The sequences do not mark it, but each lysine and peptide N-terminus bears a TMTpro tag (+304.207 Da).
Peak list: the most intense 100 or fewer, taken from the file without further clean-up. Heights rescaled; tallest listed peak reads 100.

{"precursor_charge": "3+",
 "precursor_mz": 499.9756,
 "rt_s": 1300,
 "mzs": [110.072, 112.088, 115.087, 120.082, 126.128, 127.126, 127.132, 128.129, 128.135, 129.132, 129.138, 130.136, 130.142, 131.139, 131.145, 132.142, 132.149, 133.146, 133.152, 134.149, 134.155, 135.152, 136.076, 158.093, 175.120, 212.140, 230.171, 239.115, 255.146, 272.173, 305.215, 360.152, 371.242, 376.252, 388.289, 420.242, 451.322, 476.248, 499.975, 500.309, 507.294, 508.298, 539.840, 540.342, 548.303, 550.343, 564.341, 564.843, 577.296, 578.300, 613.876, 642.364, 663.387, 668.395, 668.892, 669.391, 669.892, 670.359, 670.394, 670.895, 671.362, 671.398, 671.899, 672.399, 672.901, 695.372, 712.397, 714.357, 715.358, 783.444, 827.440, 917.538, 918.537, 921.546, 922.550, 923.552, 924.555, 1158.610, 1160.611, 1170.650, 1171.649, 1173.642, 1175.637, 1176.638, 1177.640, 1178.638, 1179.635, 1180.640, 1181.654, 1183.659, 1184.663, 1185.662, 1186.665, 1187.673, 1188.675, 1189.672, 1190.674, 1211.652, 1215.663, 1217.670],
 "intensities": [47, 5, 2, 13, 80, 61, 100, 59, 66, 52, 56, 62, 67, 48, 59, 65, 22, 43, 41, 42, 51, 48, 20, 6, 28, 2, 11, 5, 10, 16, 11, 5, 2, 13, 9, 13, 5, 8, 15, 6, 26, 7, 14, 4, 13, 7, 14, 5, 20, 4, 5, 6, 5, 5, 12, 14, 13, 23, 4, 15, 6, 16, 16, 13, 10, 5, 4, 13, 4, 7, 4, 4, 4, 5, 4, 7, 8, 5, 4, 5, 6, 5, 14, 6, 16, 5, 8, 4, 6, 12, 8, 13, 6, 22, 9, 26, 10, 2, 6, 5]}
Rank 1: DQFKVPR
Confidence in the match: confident, 98%
Next best: n/a
Mods: only the fixed ones
Formula: C56[13C]14H114N14[15N]4O17
Theoretical neutral mass: 1496.8960 Da
Mass error: +6.0 ppm
Share of listed intensity explained: 66%
Backbone bonds with an ion: 6 of 6
Residues whose order the peaks leave open: none
Ion assignments:
ion	m/z
imm. R-NH3	112.088
imm. F	120.082
tag reporter	126.128
tag reporter	127.126
tag reporter	127.132
tag reporter	128.129
tag reporter	128.135
tag reporter	129.132
tag reporter	129.138
tag reporter	130.136
tag reporter	130.142
tag reporter	131.139
tag reporter	131.145
tag reporter	132.142
tag reporter	132.149
tag reporter	133.146
tag reporter	133.152
tag reporter	134.149
tag reporter	134.155
tag reporter	135.152
y1-NH3	158.093
y1	175.120
y2-NH3	255.146
y2	272.173
whole tag	305.215
y3	371.242
b1	420.242
parent^3+	499.975
parent^3+ isotope	500.309
y6^2+	539.840
y6^2+ isotope	540.342
b2	548.303
b4^2+	564.341
b4^2+ isotope	564.843
b5^2+	613.876
b3	695.372

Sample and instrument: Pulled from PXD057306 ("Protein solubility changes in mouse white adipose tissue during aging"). This one is from Mus musculus. Experimental condition: run type: fraction series; material: white adipose tissue; fraction: basic pH reverse phase fraction 34. Proteolysis was carried out with trypsin. The mass spectrometer used was Q Exactive HF, with HCD as the fragmentation method.